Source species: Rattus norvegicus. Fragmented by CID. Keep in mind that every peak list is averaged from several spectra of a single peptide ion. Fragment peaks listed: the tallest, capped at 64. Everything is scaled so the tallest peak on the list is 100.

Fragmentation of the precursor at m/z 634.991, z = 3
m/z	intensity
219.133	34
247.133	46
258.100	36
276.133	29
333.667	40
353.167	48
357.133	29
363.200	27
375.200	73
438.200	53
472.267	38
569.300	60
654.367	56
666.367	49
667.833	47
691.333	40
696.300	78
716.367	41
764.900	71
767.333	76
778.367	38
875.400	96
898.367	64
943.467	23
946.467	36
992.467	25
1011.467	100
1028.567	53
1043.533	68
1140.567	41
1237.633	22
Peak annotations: 691.333 y7 | 778.367 y8 | 875.400 y9 | 438.200 y9(2+) | 946.467 y10 | 1043.533 y11 | 1140.567 y12 | 1237.633 y13 | 667.833 y14(2+) | 716.367 y15(2+) | 764.900 y16(2+) | 375.200 b3 | 472.267 b4 | 569.300 b5 | 666.367 b6 | 1028.567 b10 | 276.133 internal-FQ
Proposed peptides:
1) VFQPPPPPPAPSGDAATEK [99%]
Modifications: none; Chemical formula: C87H131N21O27; Calculated monoisotopic mass: 1901.9523 Da; Share of listed intensity explained: 56%; Bonds covered: 10 of 18; From protein: Neurabin-2 (Ppp1r9b, O35274); Protein positions: 250-268; Taxon: Rattus norvegicus; Order not fixed by the main ion series: V1-Q3, G13-K19